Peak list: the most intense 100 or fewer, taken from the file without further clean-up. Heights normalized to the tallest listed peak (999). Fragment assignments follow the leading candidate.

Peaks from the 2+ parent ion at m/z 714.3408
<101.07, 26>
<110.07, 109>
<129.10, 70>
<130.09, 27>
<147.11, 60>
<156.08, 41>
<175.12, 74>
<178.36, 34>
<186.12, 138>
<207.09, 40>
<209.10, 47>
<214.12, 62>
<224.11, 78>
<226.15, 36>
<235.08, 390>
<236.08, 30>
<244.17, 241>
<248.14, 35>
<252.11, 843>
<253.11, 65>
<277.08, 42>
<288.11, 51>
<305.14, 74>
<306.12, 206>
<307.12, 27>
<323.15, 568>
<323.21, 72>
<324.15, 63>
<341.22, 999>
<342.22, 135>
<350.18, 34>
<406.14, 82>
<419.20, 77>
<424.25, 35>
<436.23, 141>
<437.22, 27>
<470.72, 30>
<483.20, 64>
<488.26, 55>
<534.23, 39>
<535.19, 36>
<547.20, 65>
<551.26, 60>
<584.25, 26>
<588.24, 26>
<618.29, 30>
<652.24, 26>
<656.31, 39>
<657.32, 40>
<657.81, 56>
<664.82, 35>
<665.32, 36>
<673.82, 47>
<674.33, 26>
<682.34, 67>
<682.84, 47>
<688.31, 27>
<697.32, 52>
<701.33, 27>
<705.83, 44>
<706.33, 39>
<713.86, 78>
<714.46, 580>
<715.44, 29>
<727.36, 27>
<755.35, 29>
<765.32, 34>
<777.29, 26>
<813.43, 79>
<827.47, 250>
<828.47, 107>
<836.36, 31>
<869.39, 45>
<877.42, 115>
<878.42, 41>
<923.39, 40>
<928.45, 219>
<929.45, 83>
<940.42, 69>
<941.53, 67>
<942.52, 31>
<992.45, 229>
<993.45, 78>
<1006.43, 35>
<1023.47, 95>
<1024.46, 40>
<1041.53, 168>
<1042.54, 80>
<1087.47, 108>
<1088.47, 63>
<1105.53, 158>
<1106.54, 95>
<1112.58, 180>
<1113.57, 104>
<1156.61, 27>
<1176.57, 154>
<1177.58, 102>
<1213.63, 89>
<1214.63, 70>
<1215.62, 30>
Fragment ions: 147.11: y1 | 244.17: y2 | 341.22: y3 | 488.26: y4 | 877.42: y8 | 992.45: y9 | 1105.53: y10 | 1176.57: y11 | 657.32: y12++ | 252.11: b2 | 323.15: b3 | 436.23: b4 | 551.26: b5 | 755.35: b7 | 869.39: b8 | 940.42: b9 | 470.72: b9++ | 129.10: y1-H2O | 130.09: y1-NH3 | 226.15: y2-H2O | 323.21: y3-H2O | 424.25: y4-CH4SO | 656.31: y6-NH3 | 813.43: y8-CH4SO | 928.45: y9-CH4SO | 1041.53: y10-CH4SO | 1112.58: y11-CH4SO | 235.08: b2-NH3 | 305.14: b3-H2O | 306.12: b3-NH3 | 419.20: b4-NH3 | 534.23: b5-NH3 | 923.39: b9-NH3 | 1023.47: b10-CH4SO | 584.25: b11-NH3++ | 224.11: a2 | 682.34: p-CH4SO++ | 705.83: p-NH3++ | 209.10: int. HA | 110.07: imm H | 236.08: b2-NH3 isotope | 253.11: b2 isotope | 307.12: b3-NH3 isotope | 324.15: b3 isotope | 342.22: y3 isotope | 657.81: y12++ isotope | 682.84: p-CH4SO++ isotope | 706.33: p-NH3++ isotope | 878.42: y8 isotope | 929.45: y9-CH4SO isotope | 993.45: y9 isotope | 1042.54: y10-CH4SO isotope | 1106.54: y10 isotope | 1113.57: y11-CH4SO isotope | 1177.58: y11 isotope
Proposed peptide: NHALN[Deamidated]GFNAM[Oxidation]PPK
Estimated confidence: high, 99%
Also possible: none
Mods: deamidation on N5 and oxidation on M10
Chemical formula: C62H94N18O19S
Precursor error: +0.5 ppm
Share of listed intensity explained: 71%
Cleavages seen: 11 of 12
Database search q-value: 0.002
Organism: Vibrio cholerae
Measured neutral mass: 1426.667 Da

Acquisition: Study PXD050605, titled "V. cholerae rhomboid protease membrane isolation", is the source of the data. The sample material stems from Vibrio cholerae O1 biovar El Tor str. N16961. Cells lysed by French Press, membranes pelleted by ultracentrifugation, SDS-PAGE gel cut into 10 bands, in-gel trypsin digestion, nanoLC-MS/MS on Orbitrap Fusion Lumos, data-dependent acquisition. Sample conditions: strain: N16961; material: membrane fraction; fraction: gel band 10. enzyme=trypsin. The instrument was Orbitrap Fusion Lumos.